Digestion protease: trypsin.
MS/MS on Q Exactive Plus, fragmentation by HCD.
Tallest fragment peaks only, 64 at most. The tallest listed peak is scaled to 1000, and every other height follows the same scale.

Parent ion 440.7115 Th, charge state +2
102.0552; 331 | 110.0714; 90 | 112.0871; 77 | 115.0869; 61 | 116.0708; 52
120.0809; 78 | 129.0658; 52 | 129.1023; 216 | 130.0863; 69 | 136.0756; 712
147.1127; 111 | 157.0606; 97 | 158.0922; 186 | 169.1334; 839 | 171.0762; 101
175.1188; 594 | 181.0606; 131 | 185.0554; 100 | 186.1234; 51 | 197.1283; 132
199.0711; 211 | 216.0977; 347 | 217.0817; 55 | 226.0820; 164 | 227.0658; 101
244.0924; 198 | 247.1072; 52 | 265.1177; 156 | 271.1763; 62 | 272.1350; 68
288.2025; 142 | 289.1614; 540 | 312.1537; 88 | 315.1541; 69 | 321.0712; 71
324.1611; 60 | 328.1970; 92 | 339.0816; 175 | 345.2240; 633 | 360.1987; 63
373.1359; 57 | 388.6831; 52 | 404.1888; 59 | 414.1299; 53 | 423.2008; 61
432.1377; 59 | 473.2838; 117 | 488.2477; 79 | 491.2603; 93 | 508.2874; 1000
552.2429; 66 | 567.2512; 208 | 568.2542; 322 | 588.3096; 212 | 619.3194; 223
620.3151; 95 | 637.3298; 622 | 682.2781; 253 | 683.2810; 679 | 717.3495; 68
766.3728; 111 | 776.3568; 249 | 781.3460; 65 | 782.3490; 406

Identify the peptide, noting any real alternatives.
NEEYGLR
How sure: confident

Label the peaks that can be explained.
102.0552 → imm E
112.0871 → imm R-NH3
136.0756 → imm Y
158.0922 → y1-NH3
175.1188 → y1
216.0977 → a2
226.0820 → b2-H2O
227.0658 → b2-NH3
244.0924 → b2
271.1763 → y2-NH3
288.2025 → y2
328.1970 → y3-NH3
345.2240 → y3
373.1359 → b3
491.2603 → y4-NH3
508.2874 → y4
619.3194 → y5-H2O
637.3298 → y5
766.3728 → y6

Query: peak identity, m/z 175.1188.
m/z 175.1188 is due to y1, that is, the last residue (R), charge 1+.

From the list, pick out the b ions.
b2 and b3.

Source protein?
Tight junction protein 2 (TJP2, Q9UDY2), residues 316 to 322 (other genes whose proteins hold it: 1).

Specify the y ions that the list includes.
y1, y2, y3, y4, y5 and y6.